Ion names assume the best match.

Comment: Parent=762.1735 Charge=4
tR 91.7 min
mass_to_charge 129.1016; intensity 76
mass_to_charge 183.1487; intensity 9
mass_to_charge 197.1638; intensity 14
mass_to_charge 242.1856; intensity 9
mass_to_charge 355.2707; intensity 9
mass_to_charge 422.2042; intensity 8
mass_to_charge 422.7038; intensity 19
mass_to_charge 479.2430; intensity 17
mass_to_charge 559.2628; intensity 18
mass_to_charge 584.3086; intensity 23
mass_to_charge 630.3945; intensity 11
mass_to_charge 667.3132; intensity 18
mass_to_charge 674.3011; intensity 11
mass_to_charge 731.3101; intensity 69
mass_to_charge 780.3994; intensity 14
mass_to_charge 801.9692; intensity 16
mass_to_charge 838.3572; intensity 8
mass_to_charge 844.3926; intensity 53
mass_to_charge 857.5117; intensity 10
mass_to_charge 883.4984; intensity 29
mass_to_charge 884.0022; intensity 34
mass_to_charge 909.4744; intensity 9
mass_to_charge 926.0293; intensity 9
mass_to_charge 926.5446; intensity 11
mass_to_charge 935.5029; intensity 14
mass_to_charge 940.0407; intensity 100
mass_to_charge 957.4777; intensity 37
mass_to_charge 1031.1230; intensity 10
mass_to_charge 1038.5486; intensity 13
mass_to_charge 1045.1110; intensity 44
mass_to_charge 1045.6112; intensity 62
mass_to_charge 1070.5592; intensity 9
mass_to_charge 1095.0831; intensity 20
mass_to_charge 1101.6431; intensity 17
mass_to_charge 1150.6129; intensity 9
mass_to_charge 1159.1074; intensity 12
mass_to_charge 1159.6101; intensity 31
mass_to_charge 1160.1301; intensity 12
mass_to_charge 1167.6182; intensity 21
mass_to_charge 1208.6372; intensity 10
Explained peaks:
129.1016,y1-H2O
242.1856,b2
355.2707,b3
422.2042,y3
422.7038,y7^2+
479.2430,y8^2+
559.2628,y4
584.3086,y10^2+
630.3945,b6
667.3132,y6-CH4SO
731.3101,y6
780.3994,y7-CH4SO
801.9692,b14^2+
844.3926,y7
857.5117,b8
883.4984,b15^2+
884.0022,b15^2+ M+1
935.5029,y24^3+
940.0407,b16^2+
957.4777,y8
1038.5486,y17^2+
1045.1110,b18^2+
1045.6112,b18^2+ M+1
1070.5592,y9
1095.0831,y18^2+
1101.6431,b19^2+
1150.6129,y19-NH3^2+
1159.1074,y19^2+
1159.6101,y19^2+ M+1
1167.6182,y10
1208.6372,y20^2+
Best match: KILGAFVQIITFRDYLPILLGDHM[+15.9949]QK [highly likely]
Error: -7.7 ppm; Intensity explained: 90%

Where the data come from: Taxonomy: Homo sapiens. Cleavage enzyme: trypsin. Spectra were acquired by HCD fragmentation.